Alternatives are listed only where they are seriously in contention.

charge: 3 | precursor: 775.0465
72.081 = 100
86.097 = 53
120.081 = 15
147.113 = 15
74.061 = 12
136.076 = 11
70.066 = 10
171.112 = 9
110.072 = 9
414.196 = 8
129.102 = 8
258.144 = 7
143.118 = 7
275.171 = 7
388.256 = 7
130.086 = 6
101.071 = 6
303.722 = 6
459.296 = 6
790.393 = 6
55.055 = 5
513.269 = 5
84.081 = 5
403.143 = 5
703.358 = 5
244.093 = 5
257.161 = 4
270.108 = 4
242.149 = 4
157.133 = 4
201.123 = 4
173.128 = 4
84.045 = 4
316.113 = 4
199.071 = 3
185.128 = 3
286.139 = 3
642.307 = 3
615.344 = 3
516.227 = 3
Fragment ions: 147.113 (y(1) +K), 74.061 (y(1)²⁺), 275.171 (y(2) +Q), 388.256 (y(3) +L), 459.296 (y(4) +A), 703.358 (y(6) +DE), 790.393 (y(7) +S), 171.112 (b(2) +VA), 286.139 (b(3) +D), 414.196 (b(4) +Q), 513.269 (b(5) +V), 642.307 (b(6) +E), 129.102 (y(1)-H2O), 130.086 (y(1)-NH3), 257.161 (y(2)-H2O), 143.118 (a(2)), 258.144 (a(3)), 157.133 (int AL-CO), 173.128 (int TV-CO), 185.128 (int AL), 201.123 (int TV), 242.149 (int LQ), 244.093 (int DQ), 316.113 (int DEA), 403.143 (int SDEA), 72.081 (imm. V), 84.045 (imm. E-H2O), 84.081 (imm. K-NH3), 86.097 (imm. L/I), 101.071 (imm. Q), 136.076 (imm. Y)
First choice: VADQVESYADTVAALSDEALQK
Match probability: 0.99
Calculated monoisotopic mass: 2322.1227 Da
Mass error: -2.2 ppm
Intensity explained: 85%
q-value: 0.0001
Organism: Fructobacillus tropaeoli
Neutral mass: 2322.118 Da
Order not fixed by the main ion series: V1-A2, S7-L15, D17-E18

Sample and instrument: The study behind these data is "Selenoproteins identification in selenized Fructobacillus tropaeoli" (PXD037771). The specimen is from Fructobacillus tropaeoli. Experimental condition: strain: CRL 2034; material: cell-free extract; medium: MRSf; time: 24 h growth; extract: size-exclusion chromatography selenium peak fraction, trypsin digest. Protein digestion was performed with trypsin. Measured on Q Exactive HF (HCD).